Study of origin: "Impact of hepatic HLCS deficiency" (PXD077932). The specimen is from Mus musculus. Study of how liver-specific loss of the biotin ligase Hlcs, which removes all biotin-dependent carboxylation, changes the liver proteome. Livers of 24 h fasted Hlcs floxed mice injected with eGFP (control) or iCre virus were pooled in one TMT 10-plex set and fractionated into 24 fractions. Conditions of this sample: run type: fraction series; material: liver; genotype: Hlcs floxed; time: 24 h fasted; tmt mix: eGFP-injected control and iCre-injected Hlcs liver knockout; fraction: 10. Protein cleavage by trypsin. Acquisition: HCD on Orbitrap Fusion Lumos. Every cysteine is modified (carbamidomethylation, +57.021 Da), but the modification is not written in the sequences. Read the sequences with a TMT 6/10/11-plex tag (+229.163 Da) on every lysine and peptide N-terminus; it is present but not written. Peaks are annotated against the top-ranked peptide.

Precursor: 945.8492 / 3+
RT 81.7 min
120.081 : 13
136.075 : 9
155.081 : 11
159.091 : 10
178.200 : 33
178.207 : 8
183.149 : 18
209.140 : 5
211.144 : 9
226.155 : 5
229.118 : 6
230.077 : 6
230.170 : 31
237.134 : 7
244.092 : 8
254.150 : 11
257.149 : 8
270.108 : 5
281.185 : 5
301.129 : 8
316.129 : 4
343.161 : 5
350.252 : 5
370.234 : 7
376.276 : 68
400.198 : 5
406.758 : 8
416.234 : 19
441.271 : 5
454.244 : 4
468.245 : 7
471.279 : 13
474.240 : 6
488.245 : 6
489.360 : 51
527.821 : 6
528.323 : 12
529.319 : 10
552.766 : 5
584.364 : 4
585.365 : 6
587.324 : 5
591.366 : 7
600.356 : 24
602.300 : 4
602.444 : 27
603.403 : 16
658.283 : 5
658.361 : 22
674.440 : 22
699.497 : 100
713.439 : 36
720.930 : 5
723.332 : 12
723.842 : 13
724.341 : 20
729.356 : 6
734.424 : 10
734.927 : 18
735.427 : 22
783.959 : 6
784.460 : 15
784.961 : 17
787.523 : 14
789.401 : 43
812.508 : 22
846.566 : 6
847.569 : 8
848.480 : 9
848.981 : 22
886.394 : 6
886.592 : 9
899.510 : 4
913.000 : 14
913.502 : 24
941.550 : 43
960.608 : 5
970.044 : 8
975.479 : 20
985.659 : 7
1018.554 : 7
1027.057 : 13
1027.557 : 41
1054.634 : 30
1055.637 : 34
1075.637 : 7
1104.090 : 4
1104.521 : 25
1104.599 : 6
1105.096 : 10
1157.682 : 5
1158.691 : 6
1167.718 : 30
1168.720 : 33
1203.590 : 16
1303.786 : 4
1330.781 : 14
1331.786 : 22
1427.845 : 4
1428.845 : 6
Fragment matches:
  376.276 y1
  489.360 y2
  789.401 b5
  230.170 cleaved tag
  1104.521 b7
  674.440 y4
  658.361 b4
  975.479 b6
  1203.590 b8
  603.403 y3
  787.523 y5
  120.081 Imm-F
  159.091 Imm-W
  886.592 y6
  985.659 y7
  474.240 b2
  587.324 b3
  343.161 internal-EVN
Assignment: EDIAMWEVNEAFSVVVLANIK
Confidence: high
Alternatives: none in contention
Modifications: only the fixed ones
Molecular formula: C124[13C]8H209N27[15N]2O37S
Mass error: -1.3 ppm
Matched intensity: 26%
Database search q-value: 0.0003
Residues whose order the peaks leave open: E1-D2, N9-V14